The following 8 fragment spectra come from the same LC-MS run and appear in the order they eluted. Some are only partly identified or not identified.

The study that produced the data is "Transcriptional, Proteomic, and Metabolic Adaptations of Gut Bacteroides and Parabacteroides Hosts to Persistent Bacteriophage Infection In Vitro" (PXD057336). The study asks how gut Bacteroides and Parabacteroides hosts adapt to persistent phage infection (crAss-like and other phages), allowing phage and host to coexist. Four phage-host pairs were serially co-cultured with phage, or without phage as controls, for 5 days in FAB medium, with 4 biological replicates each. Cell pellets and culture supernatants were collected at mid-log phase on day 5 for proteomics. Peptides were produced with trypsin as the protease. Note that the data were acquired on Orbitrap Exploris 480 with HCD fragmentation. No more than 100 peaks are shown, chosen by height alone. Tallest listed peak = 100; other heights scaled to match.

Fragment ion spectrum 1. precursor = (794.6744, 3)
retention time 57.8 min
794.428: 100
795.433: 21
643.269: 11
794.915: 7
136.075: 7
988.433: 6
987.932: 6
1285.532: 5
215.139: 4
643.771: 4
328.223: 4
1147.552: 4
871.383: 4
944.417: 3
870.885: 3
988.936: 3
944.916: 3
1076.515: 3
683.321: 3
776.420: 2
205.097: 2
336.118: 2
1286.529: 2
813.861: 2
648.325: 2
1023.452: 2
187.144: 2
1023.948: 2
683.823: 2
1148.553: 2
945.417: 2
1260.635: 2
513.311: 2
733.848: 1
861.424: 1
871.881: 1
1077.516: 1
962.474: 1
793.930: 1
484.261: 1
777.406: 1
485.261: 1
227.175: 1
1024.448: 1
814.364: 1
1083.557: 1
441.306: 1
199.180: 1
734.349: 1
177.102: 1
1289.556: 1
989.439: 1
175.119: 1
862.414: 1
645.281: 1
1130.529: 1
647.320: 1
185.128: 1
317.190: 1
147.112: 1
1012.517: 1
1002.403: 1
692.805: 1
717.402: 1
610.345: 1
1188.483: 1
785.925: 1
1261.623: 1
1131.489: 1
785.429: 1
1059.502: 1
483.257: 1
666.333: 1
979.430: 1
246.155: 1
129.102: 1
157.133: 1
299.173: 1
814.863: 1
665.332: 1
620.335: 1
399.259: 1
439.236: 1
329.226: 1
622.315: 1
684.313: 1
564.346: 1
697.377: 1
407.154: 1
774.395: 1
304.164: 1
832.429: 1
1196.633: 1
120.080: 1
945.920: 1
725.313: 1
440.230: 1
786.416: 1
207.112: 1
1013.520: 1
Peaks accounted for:
- imm(Y), 136.075
- y17^2+i, 988.433
- y17^2, 987.932
- y15^2+i, 871.383
- y16^2, 944.417
- y15^2, 870.885
- y17^2+2i, 988.936
- y16^2+i, 944.916
- y12^2, 683.321
- b3, 336.118
- y14^2, 813.861
- y18^2, 1023.452
- y18^2+i, 1023.948
- y12^2+i, 683.823
- y16^2+2i, 945.417
- y13^2, 733.848
- y15^2+2i, 871.881
- y18^2+2i, 1024.448
- y14^2+i, 814.364
- y13^2+i, 734.349
- y17^2+3i, 989.439
- y1, 175.119
- y6, 717.402
- y17-NH3^2, 979.430
- y14^2+2i, 814.863
- b4, 407.154
- y7, 832.429
- imm(F), 120.080
- y16^2+3i, 945.920
Possible sequences:
- GDYASFNC[+57.0215]TPYTGDDAESVRR picked at isotope +1, probability 99%
Monoisotopic mass: 2380.0026 Da
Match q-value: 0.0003
Precursor neutral mass: 2381.001 Da (M+1 peak)

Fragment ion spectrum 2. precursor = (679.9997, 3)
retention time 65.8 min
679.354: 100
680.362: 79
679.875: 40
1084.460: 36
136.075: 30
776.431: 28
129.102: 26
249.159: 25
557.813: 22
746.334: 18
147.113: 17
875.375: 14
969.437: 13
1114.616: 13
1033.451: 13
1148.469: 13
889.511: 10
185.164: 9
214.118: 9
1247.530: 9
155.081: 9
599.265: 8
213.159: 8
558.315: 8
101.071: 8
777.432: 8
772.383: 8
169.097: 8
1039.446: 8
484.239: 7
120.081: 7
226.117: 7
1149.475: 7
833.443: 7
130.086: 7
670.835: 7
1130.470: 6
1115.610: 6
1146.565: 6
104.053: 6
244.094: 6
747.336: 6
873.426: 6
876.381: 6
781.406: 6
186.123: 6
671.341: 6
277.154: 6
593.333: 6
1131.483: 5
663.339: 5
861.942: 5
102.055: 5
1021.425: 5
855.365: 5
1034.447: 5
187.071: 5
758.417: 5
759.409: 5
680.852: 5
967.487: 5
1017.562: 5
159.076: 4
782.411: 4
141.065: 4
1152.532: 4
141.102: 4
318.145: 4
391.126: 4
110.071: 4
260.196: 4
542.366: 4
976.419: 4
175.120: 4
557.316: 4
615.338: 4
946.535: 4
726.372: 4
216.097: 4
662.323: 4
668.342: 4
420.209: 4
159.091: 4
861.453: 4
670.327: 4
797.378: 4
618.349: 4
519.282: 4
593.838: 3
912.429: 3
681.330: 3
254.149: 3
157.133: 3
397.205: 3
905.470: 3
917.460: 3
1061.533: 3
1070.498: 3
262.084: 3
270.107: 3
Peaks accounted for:
- imm(Y), 136.075
- b7, 776.431
- y1-H2O, 129.102
- y6, 746.334
- y1, 147.113
- y7, 875.375
- y9, 1033.451
- y10, 1148.469
- b8, 889.511
- b2, 214.118
- y5, 599.265
- b7+i, 777.432
- y4, 484.239
- imm(F), 120.081
- y10+i, 1149.475
- y1-NH3, 130.086
- y10-H2O, 1130.470
- y6+i, 747.336
- y7+i, 876.381
- a2, 186.123
- b6, 663.339
- imm(E), 102.055
- y9+i, 1034.447
- b7-H2O, 758.417
- b7-NH3, 759.409
- y8, 976.419
- y16^2, 912.429
- y3, 397.205
Possible sequences:
- VNYKGTLIDGTEFDSSYK picked at isotope +1, probability 99%
Monoisotopic mass: 2035.9739 Da
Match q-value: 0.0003
Precursor neutral mass: 2036.977 Da (M+1 peak)

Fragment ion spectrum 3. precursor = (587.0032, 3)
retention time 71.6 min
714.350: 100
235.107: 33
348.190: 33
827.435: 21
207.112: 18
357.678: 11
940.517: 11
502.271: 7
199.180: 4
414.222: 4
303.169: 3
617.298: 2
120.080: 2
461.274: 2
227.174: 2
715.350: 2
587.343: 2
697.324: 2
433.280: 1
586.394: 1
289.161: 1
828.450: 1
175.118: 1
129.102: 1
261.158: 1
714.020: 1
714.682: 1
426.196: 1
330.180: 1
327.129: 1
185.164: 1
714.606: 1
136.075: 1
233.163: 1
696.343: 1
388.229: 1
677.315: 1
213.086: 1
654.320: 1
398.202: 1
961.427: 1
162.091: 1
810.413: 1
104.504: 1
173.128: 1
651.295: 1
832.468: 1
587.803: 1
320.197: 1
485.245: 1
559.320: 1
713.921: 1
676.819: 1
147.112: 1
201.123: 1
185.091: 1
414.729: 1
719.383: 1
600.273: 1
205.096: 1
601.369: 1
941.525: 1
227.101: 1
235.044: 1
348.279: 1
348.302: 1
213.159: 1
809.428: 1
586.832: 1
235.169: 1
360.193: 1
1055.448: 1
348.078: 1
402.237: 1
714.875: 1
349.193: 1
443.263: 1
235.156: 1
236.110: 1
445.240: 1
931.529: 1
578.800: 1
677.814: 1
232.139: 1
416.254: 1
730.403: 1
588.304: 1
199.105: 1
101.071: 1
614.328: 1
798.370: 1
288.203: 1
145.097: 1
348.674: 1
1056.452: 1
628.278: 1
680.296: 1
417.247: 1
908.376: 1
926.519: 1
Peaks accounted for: no ion series assigned
Possible sequences: no confident match
Precursor neutral mass: 1757.988 Da

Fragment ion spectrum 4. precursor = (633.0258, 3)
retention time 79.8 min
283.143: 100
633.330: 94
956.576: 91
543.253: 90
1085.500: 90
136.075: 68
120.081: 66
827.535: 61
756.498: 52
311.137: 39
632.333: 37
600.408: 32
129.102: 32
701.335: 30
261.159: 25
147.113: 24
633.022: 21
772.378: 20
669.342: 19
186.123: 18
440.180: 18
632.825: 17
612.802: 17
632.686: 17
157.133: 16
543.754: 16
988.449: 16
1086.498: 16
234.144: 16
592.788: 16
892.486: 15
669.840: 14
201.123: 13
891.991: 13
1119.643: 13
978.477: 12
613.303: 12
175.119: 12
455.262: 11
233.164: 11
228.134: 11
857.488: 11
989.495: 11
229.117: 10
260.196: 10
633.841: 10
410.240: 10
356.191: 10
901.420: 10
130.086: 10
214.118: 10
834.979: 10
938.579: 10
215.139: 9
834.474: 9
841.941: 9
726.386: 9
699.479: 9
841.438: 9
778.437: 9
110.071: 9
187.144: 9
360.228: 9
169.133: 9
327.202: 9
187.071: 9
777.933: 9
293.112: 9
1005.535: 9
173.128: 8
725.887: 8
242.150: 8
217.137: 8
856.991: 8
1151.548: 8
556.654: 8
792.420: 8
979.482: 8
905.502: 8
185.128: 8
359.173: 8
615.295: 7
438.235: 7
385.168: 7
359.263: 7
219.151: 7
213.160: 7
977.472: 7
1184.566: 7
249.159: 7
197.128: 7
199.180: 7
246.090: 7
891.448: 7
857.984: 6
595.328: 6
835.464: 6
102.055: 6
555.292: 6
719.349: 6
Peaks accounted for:
- imm(Y), 136.075
- y1-H2O, 129.102
- y1, 147.113
- p^3+i, 633.022
- b11^2, 669.342
- b10^2, 612.802
- p^3, 632.686
- y2, 234.144
- y15^2+i, 892.486
- b11^2+i, 669.840
- a2, 201.123
- y15^2, 891.991
- b10^2+i, 613.303
- b2, 229.117
- y1-NH3, 130.086
- y14^2+i, 834.979
- y4-NH3^2, 215.139
- y14^2, 834.474
- b12^2+i, 726.386
- y13^2+i, 778.437
- imm(H), 110.071
- y13^2, 777.933
- b12^2, 725.887
- y14^3, 556.654
- b9^2, 555.292
Possible sequences:
- IDLHRPYVDDIILVSK picked at isotope +1, probability 98%
Monoisotopic mass: 1895.0516 Da
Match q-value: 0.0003
Precursor neutral mass: 1896.056 Da (M+1 peak)

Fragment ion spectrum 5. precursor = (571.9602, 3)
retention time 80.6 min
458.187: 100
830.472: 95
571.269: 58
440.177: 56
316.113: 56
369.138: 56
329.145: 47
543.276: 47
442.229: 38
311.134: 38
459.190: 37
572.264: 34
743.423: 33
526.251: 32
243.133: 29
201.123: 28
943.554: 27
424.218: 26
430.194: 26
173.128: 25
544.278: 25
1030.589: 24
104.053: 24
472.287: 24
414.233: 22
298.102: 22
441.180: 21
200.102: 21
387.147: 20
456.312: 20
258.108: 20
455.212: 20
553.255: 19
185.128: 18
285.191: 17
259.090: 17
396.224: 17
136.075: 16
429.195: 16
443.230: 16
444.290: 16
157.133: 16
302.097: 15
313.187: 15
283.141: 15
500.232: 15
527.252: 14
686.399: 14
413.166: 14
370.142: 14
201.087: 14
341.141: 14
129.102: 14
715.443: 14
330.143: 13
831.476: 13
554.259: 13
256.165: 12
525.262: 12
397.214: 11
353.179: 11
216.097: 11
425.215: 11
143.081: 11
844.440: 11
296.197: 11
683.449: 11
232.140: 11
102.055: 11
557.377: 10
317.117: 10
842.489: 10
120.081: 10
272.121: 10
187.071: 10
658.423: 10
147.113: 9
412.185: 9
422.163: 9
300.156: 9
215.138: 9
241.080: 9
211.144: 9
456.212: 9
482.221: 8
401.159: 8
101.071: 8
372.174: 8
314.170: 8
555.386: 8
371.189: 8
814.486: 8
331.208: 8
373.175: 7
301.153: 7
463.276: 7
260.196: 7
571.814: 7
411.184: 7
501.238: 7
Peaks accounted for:
- imm(M), 104.053
- imm(Y), 136.075
- y1-H2O, 129.102
- b2, 216.097
- y6, 683.449
- imm(F), 120.081
- y1, 147.113
- imm(Q), 101.071
- y5, 555.386
- y7, 814.486
- y2, 260.196
Possible sequences:
- SQFQYSSAMQVPVLK picked at isotope +1, probability 75%
Precursor neutral mass: 1712.859 Da (M+1 peak)

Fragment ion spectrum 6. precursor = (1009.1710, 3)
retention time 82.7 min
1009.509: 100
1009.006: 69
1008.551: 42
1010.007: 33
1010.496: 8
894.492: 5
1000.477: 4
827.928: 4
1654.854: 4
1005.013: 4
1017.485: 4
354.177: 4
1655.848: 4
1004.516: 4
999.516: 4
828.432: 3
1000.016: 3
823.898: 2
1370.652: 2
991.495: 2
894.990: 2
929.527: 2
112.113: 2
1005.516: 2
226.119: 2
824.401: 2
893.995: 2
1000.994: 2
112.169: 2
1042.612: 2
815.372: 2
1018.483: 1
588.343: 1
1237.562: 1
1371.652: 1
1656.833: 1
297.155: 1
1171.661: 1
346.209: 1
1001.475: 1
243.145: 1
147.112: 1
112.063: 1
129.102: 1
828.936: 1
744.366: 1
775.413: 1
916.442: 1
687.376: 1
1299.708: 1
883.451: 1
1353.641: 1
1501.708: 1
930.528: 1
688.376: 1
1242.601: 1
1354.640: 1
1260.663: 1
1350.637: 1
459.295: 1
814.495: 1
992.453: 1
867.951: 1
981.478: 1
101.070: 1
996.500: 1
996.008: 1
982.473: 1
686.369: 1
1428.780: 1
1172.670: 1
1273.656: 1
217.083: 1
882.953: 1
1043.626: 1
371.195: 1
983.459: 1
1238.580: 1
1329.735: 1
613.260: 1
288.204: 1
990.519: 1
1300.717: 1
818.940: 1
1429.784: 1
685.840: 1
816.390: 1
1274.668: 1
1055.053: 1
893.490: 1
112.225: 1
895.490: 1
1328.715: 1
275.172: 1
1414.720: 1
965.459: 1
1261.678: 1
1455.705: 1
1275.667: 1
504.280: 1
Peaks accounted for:
- b9-NH3, 1000.477
- y14^2, 827.928
- y14, 1654.854
- y17^2+i, 1005.013
- b9, 1017.485
- PQQ internal, 354.177
- y14+i, 1655.848
- y17^2, 1004.516
- y14^2+i, 828.432
- b12, 1370.652
- y8, 929.527
- y17^2+2i, 1005.516
- y9, 1042.612
- b9+i, 1018.483
- y5, 588.343
- b12+i, 1371.652
- y10, 1171.661
- y3, 346.209
- b9-NH3+i, 1001.475
- y1, 147.112
- y1-H2O, 129.102
- y14^2+2i, 828.936
- b8, 916.442
- y11, 1299.708
- y15-NH3^2, 883.451
- b12-NH3, 1353.641
- y8+i, 930.528
- b11, 1242.601
- b12-NH3+i, 1354.640
- y4, 459.295
- y7, 814.495
- imm(Q), 101.070
- y17-NH3^2, 996.008
- y12, 1428.780
- y10+i, 1172.670
- b2, 217.083
- y15-H2O^2, 882.953
- QEI internal, 371.195
- y11+i, 1300.717
- y14-H2O^2, 818.940
- y12+i, 1429.784
- b12^2, 685.840
- y18^2, 1055.053
- y2, 275.172
Possible sequences:
- SEENKLNTTPQQPEEQEIDLIELAQK picked at isotope +1, probability 99%
Monoisotopic mass: 3023.4935 Da
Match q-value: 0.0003
Precursor neutral mass: 3024.491 Da (M+1 peak)

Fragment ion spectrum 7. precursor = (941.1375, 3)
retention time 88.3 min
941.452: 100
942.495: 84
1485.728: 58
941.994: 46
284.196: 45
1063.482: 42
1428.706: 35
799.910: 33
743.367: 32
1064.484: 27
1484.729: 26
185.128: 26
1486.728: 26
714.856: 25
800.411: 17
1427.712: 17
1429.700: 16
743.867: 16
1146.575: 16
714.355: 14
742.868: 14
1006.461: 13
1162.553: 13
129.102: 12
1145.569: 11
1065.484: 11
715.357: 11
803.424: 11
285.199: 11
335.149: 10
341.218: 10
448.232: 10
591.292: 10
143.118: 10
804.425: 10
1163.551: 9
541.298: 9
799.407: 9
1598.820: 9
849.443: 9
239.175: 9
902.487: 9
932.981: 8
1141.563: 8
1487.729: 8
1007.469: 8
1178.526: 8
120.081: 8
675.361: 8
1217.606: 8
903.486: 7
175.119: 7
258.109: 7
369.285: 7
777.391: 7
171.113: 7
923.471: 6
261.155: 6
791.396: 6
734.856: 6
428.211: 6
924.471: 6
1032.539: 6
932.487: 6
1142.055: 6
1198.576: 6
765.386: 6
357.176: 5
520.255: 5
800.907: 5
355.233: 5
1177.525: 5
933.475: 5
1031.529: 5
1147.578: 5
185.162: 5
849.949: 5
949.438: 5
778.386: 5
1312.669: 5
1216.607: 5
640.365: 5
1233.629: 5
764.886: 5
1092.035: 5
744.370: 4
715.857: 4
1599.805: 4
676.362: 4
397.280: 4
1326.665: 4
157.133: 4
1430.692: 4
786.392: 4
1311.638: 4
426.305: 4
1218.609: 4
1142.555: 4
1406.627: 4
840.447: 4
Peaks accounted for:
- AIV internal, 284.196
- y11, 1063.482
- y11+i, 1064.484
- y10, 1006.461
- y12, 1162.553
- y1-H2O, 129.102
- y11+2i, 1065.484
- AIV internal+i, 285.199
- y5, 591.292
- a2, 143.118
- y12+i, 1163.551
- b6, 541.298
- y10+i, 1007.469
- imm(F), 120.081
- GEA internal, 258.109
- y7, 777.391
- b2, 171.113
- y2, 261.155
- b5, 428.211
- b16-H2O^2+i, 765.386
- b4, 357.176
- y4, 520.255
- y9, 949.438
- b14, 1312.669
- b7, 640.365
- b16-H2O^2, 764.886
- b9, 840.447
Possible sequences:
- AVGEAIVEATKN[+0.9840]GAFSLVGGGDSVAC[+57.0215]VNK, probability 90%
Monoisotopic mass: 2820.3964 Da
Precursor error: -2.0 ppm
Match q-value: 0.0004
Precursor neutral mass: 2820.391 Da

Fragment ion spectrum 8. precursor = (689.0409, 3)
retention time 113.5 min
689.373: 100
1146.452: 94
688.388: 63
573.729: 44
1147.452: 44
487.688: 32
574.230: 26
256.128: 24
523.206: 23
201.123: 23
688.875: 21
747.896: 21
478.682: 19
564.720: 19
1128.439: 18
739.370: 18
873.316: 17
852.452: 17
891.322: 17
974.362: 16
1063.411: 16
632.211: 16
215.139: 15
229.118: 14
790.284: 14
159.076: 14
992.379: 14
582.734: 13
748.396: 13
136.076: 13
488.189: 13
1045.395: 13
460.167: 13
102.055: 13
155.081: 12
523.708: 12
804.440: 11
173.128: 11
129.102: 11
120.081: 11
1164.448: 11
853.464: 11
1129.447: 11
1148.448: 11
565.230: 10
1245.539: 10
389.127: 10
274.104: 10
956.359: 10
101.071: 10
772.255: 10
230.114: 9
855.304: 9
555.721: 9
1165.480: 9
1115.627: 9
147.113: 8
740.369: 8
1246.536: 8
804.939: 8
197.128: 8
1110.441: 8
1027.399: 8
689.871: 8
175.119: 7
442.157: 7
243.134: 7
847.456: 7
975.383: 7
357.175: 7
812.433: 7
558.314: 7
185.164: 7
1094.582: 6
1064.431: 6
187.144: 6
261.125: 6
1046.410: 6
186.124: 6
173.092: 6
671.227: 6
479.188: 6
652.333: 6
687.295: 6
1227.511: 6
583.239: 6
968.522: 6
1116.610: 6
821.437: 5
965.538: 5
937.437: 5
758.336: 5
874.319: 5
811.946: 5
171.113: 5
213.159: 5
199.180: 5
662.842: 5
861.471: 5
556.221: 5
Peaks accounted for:
- a2, 201.123
- y6, 739.370
- y7, 852.452
- b2, 229.118
- imm(Y), 136.076
- imm(E), 102.055
- imm(Q), 101.071
- y6+i, 740.369
- y1, 175.119
- y9, 1094.582
- y5, 652.333
- y8, 965.538
Possible sequences:
- VEVTPASSVVEIISQSVYR picked at isotope +2, probability 90%
Monoisotopic mass: 2062.0946 Da
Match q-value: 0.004
Precursor neutral mass: 2064.101 Da (M+2 peak)